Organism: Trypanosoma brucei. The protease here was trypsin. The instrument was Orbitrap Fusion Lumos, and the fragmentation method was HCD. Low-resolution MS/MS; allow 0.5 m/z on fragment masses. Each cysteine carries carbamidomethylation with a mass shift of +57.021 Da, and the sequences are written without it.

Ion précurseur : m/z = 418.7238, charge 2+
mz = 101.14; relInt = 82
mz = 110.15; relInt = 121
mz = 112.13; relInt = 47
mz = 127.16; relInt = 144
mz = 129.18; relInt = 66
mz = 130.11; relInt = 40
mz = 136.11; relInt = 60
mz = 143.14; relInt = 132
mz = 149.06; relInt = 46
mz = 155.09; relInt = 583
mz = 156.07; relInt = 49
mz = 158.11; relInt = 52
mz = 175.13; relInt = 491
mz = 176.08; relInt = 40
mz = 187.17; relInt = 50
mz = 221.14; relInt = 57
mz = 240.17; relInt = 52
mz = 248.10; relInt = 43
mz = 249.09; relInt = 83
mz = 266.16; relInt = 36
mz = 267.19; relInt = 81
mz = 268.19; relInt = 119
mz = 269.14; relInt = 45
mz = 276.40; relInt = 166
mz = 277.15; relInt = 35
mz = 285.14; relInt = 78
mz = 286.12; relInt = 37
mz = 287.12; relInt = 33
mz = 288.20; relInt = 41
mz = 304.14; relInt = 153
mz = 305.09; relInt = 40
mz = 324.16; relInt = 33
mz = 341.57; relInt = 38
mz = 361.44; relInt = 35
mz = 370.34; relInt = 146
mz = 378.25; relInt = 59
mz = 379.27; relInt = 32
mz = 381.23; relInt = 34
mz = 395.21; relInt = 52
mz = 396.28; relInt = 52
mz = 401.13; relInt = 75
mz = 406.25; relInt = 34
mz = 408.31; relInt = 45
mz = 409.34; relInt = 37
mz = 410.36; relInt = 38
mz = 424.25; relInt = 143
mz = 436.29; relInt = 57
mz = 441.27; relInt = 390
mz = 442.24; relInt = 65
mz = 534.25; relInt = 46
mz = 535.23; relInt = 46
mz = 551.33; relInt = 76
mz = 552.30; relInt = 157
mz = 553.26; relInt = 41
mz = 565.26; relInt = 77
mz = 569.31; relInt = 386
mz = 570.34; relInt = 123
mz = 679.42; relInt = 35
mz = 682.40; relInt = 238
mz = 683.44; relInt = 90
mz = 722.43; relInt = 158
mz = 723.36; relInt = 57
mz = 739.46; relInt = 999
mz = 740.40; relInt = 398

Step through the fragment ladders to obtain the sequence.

The neutral mass of the precursor (m/z 418.7238, 2+) is 835.433 Da.

y ions: C-terminus first, starting mass water plus a proton (19.018):
y1 175.13: +156.11 = R
y2 304.14: +129.01 = E
y3 441.27: +137.13 = H
y4 569.31: +128.04 = K/Q
y5 682.40: +113.09 = L/I
y6 739.46: +57.06 = G
MH+ minus the last y ion: 96.98 = P

b ladder as read from the N-terminus, with a proton (1.007) as the base:
b2 155.09: +154.08 = a gap that could be G + P
b3 268.19: +113.10 = L/I
b4 396.28: +128.09 = K/Q
Remainder from the last b ion to MH+ minus water: 422.15 = residues left unassigned

Peptide: PGLQHER | calculated mass: 835.430 Da. These steps cannot tell L from I or K from Q.

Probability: 0.99
Matched peaks:
mz,ion
110.15,imm. H
127.16,a2
155.09,b2
158.11,y1-NH3
175.13,y1
240.17,a3
267.19,b5++
268.19,b3
276.40,y4-H2O++
304.14,y2
370.34,y6++
378.25,b4-H2O
396.28,b4
424.25,y3-NH3
441.27,y3
442.24,y3 isotope
551.33,y4-H2O
552.30,y4-NH3
553.26,y4-NH3 isotope
569.31,y4
570.34,y4 isotope
682.40,y5
683.44,y5 isotope
722.43,y6-NH3
723.36,y6-NH3 isotope
739.46,y6
740.40,y6 isotope